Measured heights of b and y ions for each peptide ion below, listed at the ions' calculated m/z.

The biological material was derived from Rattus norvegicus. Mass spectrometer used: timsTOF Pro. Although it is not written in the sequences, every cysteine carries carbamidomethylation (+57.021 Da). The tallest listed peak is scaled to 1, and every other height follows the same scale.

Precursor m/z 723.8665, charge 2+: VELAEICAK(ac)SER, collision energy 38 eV
229.118 [0.218] <b2>
304.162 [0.128] <y2>
342.202 [0.474] <b3>
391.194 [0.410] <y3>
413.239 [0.506] <b4>
542.282 [0.885] <b5>
561.299 [0.763] <y4>
632.336 [0.481] <y5>
655.366 [0.526] <b6>
792.367 [0.711] <y6>
815.397 [0.558] <b7>
905.451 [1.000] <y7>
1034.494 [0.506] <y8>
1056.539 [0.276] <b9>
1105.531 [0.558] <y9>
1218.615 [0.192] <y10>
1347.657 [0.070] <y11>

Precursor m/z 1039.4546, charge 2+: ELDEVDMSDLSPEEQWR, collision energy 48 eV
358.161 [1.000] <b3>
487.203 [0.615] <b4>
489.257 [0.639] <y3>
586.272 [0.484] <b5>
618.299 [0.312] <y4>
701.299 [0.451] <b6>
747.342 [0.271] <y5>
832.339 [0.074] <b7>
844.395 [0.656] <y6>
919.371 [0.541] <b8>
931.427 [0.328] <y7>
1034.398 [0.533] <b9>
1044.511 [0.320] <y8>
1147.482 [0.082] <b10>
1159.538 [0.484] <y9>
1234.514 [0.164] <b11>
1246.570 [0.418] <y10>
1492.637 [0.090] <y12>

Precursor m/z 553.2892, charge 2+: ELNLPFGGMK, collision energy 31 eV
243.134 [0.144] <b2>
278.153 [0.037] <y2>
335.175 [0.030] <y3>
357.177 [0.202] <b3>
392.196 [0.191] <y4>
470.261 [0.037] <b4>
539.265 [0.106] <y5>
636.317 [1.000] <y6>
749.401 [0.195] <y7>
828.425 [0.021] <b8>
863.444 [0.204] <y8>
959.466 [0.010] <b9>
976.528 [0.013] <y9>

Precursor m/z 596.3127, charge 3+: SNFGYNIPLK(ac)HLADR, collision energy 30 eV
202.082 [0.739] <b2>
349.151 [0.449] <b3>
361.183 [0.261] <y3>
391.219 [0.443] <y6++>
406.172 [0.438] <b4>
447.761 [0.330] <y7++>
474.267 [0.506] <y4>
496.288 [1.000] <y8++>
552.830 [0.761] <y9++>
569.235 [0.335] <b5>
609.851 [0.693] <y10++>
611.326 [0.438] <y5>
657.336 [0.403] <b11++>
683.278 [0.858] <b6>
691.383 [0.574] <y11++>
719.894 [0.807] <y12++>
781.432 [0.216] <y6>
793.428 [0.511] <y13++>
796.362 [0.358] <b7>
893.415 [0.205] <b8>
894.516 [0.256] <y7>
991.568 [0.267] <y8>
1104.652 [0.267] <y9>

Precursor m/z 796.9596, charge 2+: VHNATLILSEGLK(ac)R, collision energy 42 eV
237.135 [0.986] <b2>
345.224 [0.590] <y2>
351.178 [0.951] <b3>
422.215 [0.340] <b4>
515.330 [0.535] <y4>
523.262 [0.618] <b5>
636.346 [0.576] <b6>
644.373 [0.597] <y5>
731.405 [0.812] <y6>
749.430 [1.000] <b7>
844.489 [0.708] <y7>
862.515 [0.792] <b8>
949.547 [0.181] <b9>
957.573 [0.424] <y8>
1070.657 [0.354] <y9>
1078.589 [0.333] <b10>
1171.704 [0.514] <y10>
1242.742 [0.299] <y11>
1356.785 [0.271] <y12>

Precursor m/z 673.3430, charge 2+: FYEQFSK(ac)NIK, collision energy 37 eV
260.197 [0.500] <y2>
311.139 [0.554] <b2>
374.240 [0.689] <y3>
440.182 [0.453] <b3>
544.345 [0.743] <y4>
568.240 [0.419] <b4>
631.377 [1.000] <y5>
715.309 [0.250] <b5>
778.446 [0.973] <y6>
906.504 [0.561] <y7>
972.446 [0.385] <b7>
1035.547 [0.662] <y8>
1198.610 [0.426] <y9>
1199.573 [0.236] <b9>

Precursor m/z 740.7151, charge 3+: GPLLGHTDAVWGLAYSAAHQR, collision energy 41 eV
303.178 [0.728] <y2>
416.707 [0.680] <y7++>
431.725 [0.736] <b9++>
440.236 [0.712] <y3>
481.259 [0.568] <b10++>
511.274 [0.560] <y4>
575.330 [0.648] <b6>
582.311 [0.640] <y5>
602.809 [0.496] <b12++>
630.318 [1.000] <y11++>
669.343 [0.872] <y6>
694.870 [0.912] <b14++>
715.370 [0.184] <y13++>
791.405 [0.448] <b8>
823.408 [0.720] <y15++>
832.406 [0.536] <y7>
862.442 [0.176] <b9>
903.443 [0.480] <y8>
961.510 [0.792] <b10>
1073.549 [0.432] <y10>
1147.589 [0.416] <b11>
1204.611 [0.560] <b12>
1259.628 [0.264] <y11>
1317.695 [0.176] <b13>
1388.732 [0.496] <b14>

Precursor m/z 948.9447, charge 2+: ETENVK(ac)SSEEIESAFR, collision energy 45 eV
322.187 [0.269] <y2>
360.140 [0.181] <b3>
393.224 [0.353] <y3>
474.183 [0.550] <b4>
480.257 [0.319] <y4>
573.251 [1.000] <b5>
609.299 [0.260] <y5>
722.383 [0.386] <y6>
743.357 [0.265] <b6>
830.389 [0.177] <b7>
851.426 [0.235] <y7>
980.468 [0.281] <y8>
1046.464 [0.240] <b9>
1067.500 [0.202] <y9>
1154.532 [0.382] <y10>
1288.590 [0.269] <b11>
1324.638 [0.471] <y11>
1417.633 [0.151] <b12>
1423.706 [0.240] <y12>